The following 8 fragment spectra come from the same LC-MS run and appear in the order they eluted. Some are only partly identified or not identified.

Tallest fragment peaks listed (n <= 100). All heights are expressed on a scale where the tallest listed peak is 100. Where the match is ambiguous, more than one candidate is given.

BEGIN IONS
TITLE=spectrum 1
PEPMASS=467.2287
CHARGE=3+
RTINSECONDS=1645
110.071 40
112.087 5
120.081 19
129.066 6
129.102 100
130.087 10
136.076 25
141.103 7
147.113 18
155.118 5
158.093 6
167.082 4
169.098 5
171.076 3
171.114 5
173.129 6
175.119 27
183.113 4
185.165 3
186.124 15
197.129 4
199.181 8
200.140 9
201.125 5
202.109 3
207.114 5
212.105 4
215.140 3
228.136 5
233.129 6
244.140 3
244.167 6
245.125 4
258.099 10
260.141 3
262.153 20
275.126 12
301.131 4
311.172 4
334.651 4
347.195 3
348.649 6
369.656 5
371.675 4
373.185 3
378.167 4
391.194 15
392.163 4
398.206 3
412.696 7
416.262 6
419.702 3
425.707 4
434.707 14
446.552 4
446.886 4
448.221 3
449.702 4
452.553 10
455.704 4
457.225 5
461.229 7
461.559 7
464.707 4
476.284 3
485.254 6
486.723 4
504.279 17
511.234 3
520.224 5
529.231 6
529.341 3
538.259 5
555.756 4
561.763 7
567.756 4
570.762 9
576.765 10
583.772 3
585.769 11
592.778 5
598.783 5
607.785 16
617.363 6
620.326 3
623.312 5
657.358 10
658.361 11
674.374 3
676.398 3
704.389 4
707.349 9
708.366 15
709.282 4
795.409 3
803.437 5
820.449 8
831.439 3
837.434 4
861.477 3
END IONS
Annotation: y1 (175.12), y2 (262.15), y3 (391.19), y4 (504.28), y5 (617.36), y6 (704.39), y8++ (486.72), y10++ (607.79), y11+++ (448.22), b2 (186.12), b6++ (348.65), b7++ (392.16), y1-NH3 (158.09), y2-H2O (244.14), y2-NH3 (245.13), y3-H2O (373.19), y10-H2O++ (598.78), b2-NH3 (169.10), b3-H2O++ (141.10), parent-H2O+++ (461.23), parent-NH3+++ (461.56), imm R-NH3 (112.09)
Peptide candidates:
  GKLETESLLESR, carrying a calcium ion in place of two protons (+37.947 Da) at an undetermined site [90%]

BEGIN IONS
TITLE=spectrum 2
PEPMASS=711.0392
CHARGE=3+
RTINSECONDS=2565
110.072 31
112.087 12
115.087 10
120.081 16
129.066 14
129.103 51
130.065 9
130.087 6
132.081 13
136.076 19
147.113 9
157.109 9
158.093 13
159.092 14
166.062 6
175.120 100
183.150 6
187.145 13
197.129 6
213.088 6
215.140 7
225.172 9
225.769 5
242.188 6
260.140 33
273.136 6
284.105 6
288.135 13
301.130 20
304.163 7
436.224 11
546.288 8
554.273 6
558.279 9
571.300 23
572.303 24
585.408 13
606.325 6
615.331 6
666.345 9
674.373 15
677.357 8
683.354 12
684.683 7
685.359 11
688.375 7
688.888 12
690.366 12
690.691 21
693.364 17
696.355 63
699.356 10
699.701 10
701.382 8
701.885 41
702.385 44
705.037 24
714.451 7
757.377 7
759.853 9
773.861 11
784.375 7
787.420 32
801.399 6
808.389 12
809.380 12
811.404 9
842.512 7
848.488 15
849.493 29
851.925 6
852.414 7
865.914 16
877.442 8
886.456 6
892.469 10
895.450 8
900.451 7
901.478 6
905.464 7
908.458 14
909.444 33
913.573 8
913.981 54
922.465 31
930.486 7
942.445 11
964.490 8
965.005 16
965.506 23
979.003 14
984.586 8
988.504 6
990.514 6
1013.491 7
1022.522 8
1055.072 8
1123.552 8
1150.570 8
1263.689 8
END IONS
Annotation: no assignments
Peptide candidates: unassigned

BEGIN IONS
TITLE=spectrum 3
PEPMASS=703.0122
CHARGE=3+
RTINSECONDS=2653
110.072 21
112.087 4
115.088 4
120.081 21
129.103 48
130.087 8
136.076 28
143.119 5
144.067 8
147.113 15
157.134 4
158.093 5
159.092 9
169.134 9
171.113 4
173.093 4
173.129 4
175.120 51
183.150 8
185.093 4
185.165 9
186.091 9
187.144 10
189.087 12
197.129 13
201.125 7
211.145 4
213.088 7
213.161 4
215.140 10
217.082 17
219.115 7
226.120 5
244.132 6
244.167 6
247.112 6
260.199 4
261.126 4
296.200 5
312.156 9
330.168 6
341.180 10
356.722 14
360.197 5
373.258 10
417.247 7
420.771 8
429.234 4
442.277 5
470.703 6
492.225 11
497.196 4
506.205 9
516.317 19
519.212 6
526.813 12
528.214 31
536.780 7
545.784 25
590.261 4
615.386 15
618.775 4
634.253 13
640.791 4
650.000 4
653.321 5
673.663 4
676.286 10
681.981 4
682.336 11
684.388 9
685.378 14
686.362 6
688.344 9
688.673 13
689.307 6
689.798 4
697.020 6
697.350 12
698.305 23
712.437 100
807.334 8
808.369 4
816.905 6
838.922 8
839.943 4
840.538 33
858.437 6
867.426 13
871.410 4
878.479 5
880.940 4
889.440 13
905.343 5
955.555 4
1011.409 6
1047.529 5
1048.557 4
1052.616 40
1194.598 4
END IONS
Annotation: y1 (175.12), y3 (417.25), y4 (516.32), y5 (615.39), y6 (712.44), y6++ (356.72), y7 (840.54), y7++ (420.77), y8 (955.56), y9 (1052.62), y9++ (526.81), y15++ (838.92), y16++ (889.44), b2 (217.08), b3 (330.17), b13++ (698.31), y1-NH3 (158.09), y12-H2O++ (686.36), b3-H2O (312.16), b13-H2O++ (689.31), b13-NH3++ (689.80), a2 (189.09), parent-H2O+++ (697.02), parent-NH3+++ (697.35), internal PV-CO (169.13), internal PD-CO (185.09), internal VL-CO (185.17), internal TI-CO (187.14), internal PV (197.13), internal PD (213.09), internal VL (213.16), internal TI (215.14), internal DK (244.13), internal PVV (296.20), imm R-NH3 (112.09)
Peptide candidates:
  DTITGETLADPDKPVVLER with a calcium ion in place of two protons (+37.947 Da); the site is not settled [90%]

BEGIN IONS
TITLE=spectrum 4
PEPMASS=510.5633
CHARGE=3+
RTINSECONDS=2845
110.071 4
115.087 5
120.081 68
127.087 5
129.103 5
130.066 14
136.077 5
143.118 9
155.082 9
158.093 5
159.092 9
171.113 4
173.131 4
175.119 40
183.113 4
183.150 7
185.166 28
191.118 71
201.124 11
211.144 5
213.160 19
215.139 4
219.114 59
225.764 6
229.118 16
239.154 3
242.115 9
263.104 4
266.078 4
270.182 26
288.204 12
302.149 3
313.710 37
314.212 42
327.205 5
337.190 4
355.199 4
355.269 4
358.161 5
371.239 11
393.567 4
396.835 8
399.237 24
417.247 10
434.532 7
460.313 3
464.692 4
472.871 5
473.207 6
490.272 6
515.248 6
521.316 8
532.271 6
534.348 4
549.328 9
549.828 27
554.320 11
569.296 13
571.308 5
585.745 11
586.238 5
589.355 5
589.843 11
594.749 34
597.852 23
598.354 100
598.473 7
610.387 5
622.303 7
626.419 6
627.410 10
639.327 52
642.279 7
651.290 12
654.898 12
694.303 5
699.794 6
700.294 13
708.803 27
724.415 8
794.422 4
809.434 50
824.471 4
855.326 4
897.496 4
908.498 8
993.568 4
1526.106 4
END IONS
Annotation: y1 (175.12), y2 (288.20), y3 (417.25), y4 (532.27), y8++ (464.69), y10++ (594.75), y10+++ (396.84), y11++ (651.29), y11+++ (434.53), y12++ (708.80), y12+++ (472.87), b2 (229.12), y1-NH3 (158.09), y3-H2O (399.24), y4-NH3 (515.25), y10-H2O++ (585.75), y10-NH3++ (586.24), y11-H2O++ (642.28), y12-H2O++ (699.79), y12-NH3++ (700.29), a2 (201.12), a3 (314.21), internal DEL (358.16), imm Y (136.08), y12+++ M+1 (473.21)
Peptide candidates:
  IDIPYAASEDELR and a calcium ion in place of two protons (+37.947 Da), position not fixed by the fragments [90%]

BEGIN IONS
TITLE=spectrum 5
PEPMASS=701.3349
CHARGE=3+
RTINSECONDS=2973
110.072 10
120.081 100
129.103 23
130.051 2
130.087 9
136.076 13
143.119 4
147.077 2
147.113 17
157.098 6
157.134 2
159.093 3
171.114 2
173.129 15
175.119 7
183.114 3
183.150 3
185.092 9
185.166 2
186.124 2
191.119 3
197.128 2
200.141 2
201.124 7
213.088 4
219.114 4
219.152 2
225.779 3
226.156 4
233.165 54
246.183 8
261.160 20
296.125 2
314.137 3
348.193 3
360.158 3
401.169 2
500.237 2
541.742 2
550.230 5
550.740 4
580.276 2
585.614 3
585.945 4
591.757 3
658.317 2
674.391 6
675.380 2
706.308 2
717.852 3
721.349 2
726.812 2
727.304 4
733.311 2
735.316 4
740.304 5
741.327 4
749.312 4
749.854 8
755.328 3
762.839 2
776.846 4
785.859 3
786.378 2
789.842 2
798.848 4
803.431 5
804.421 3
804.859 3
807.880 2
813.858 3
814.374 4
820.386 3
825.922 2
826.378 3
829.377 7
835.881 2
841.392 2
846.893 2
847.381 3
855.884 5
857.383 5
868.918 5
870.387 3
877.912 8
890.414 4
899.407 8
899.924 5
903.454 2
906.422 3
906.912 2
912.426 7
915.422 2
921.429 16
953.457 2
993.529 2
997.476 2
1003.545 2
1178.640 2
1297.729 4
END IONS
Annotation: y1 (147.11), y2 (246.18), y3++ (173.13), y7 (674.39), y8 (803.43), y10 (1003.55), y14++ (721.35), y17++ (877.91), y17+++ (585.61), y18++ (921.43), b2 (261.16), b3 (348.19), y1-H2O (129.10), y1-NH3 (130.09), y16-H2O++ (820.39), y18-H2O++ (912.43), a2 (233.17), internal SP-CO (157.10), internal LS-H2O (183.11), internal SP (185.09), internal LS (201.12), internal PSE-H2O (296.13), internal PSE (314.14), internal SPSE (401.17), internal PSEVS (500.24), imm F (120.08), y17+++ M+1 (585.95)
Peptide candidates:
  FLSPSEVSVDTVEGGNTVVK with a calcium ion in place of two protons (+37.947 Da); the site is not settled [90%]

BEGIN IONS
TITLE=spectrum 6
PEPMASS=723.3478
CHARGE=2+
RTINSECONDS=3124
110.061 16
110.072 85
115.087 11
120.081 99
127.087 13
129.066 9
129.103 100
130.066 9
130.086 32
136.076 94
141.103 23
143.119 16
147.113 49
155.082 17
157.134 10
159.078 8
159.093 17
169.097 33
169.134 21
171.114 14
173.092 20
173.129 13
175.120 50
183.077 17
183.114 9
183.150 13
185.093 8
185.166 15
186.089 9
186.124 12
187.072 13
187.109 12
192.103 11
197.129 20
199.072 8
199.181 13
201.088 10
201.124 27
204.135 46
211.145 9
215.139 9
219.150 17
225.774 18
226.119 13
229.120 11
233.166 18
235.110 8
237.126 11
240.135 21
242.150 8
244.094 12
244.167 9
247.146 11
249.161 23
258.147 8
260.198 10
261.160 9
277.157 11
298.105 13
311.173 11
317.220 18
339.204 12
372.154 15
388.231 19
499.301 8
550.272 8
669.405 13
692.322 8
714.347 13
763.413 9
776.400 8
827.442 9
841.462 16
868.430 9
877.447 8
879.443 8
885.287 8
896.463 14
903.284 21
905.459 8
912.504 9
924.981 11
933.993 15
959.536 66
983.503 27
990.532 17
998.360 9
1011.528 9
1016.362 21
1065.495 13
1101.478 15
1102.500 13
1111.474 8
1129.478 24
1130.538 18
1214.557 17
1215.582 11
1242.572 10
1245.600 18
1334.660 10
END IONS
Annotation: y1 (147.11), y2 (204.14), y3 (317.22), y8 (896.46), y9 (983.50), y11 (1245.60), b2 (201.09), b8 (903.28), b9 (1016.36), b10 (1129.48), b11 (1242.57), y1-H2O (129.10), y1-NH3 (130.09), y2-H2O (186.12), y2-NH3 (187.11), y8-NH3 (879.44), b2-H2O (183.08), b3-H2O (298.11), b8-H2O (885.29), b9-H2O (998.36), b10-H2O (1111.47), a2 (173.09), a10 (1101.48), a11 (1214.56), parent-H2O++ (714.35), imm F (120.08)
Peptide candidates:
  EADFSTDDLILGK and a sodium ion in place of a proton (+21.982 Da), position not fixed by the fragments [90%]

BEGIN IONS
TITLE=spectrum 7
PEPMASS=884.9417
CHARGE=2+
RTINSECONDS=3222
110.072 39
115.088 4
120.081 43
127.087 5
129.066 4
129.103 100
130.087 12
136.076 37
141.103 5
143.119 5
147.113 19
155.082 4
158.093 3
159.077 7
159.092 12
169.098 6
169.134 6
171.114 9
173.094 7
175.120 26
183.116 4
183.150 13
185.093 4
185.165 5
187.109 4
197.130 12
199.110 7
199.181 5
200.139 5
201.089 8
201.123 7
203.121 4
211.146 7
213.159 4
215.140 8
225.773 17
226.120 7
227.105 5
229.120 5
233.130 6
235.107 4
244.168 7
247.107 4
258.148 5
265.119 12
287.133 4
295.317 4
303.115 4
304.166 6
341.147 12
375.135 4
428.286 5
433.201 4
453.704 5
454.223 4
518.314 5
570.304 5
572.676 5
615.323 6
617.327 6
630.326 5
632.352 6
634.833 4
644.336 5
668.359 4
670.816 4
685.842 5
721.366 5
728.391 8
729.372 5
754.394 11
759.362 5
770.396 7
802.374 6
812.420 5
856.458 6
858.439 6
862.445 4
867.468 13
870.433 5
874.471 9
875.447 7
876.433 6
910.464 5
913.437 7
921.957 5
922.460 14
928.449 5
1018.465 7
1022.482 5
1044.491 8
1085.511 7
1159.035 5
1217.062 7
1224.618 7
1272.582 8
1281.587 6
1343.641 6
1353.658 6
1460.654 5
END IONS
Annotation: y1 (175.12), y2 (304.17), y3 (433.20), y5 (617.33), y6 (754.39), y7 (867.47), y10 (1224.62), y11 (1353.66), b2 (201.09), y1-NH3 (158.09), y2-NH3 (287.13), a2 (173.09), parent-H2O++ (875.45), imm H (110.07)
Peptide candidates:
  AELTEEDILHAIEER via the M+1 peak [80%]

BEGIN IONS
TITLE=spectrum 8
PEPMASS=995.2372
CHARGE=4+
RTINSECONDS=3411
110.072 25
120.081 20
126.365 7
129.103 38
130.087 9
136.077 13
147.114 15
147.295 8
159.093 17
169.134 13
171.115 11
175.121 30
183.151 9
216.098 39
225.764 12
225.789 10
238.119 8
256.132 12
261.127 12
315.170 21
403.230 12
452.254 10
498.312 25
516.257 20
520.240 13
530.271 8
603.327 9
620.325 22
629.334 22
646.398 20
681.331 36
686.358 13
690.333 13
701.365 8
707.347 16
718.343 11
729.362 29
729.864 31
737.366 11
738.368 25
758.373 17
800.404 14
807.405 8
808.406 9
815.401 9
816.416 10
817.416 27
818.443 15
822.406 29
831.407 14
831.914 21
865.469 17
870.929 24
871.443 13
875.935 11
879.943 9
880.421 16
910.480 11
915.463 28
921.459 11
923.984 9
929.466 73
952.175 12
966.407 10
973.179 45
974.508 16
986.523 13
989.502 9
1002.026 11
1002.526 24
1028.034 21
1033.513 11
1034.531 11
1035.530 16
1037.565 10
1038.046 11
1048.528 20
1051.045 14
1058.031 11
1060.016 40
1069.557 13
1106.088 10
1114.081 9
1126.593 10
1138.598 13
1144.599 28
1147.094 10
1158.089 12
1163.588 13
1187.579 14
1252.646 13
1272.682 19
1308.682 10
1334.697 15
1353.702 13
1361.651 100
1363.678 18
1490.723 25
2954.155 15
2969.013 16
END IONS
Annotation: y1 (175.12), y3 (403.23), y5 (603.33), y7 (818.44), y9 (1034.53), y10 (1163.59), y12 (1361.65), y12++ (681.33), y13 (1490.72), y15++ (875.94), y19++ (1060.02), y21++ (1158.09), b4 (498.31), b7 (865.47), b8 (1002.53), b9++ (530.27), b11++ (629.33), b13++ (738.37), b14++ (831.41), b15++ (879.94), b16++ (929.47), b6-NH3 (701.37), b10-H2O (1138.60), b11-H2O++ (620.33), b13-H2O++ (729.36), b13-NH3++ (729.86), b14-H2O++ (822.41), b15-H2O++ (870.93), b19-NH3++ (1048.53), internal GPT-H2O (238.12), internal GPT (256.13), internal PVPGT (452.25), internal PGTLM[Oxidation] (516.26), imm H (110.07), imm F (120.08), imm Y (136.08), imm W (159.09), b14++ M+1 (831.91), y9 M+1 (1035.53)
Peptide candidates:
  RLIDYGFHGPTMSWPVPGTLM[Oxidation]IEPTESESKAELDR via the M+2 peak [70%]
  RLIDYGFHGPTMSWPVP[Oxidation]GTLMIEPTESESKAELDR via the M+2 peak [20%]
The site of the modification is ambiguous.

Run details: Digested with trypsin. Frag. method: HCD.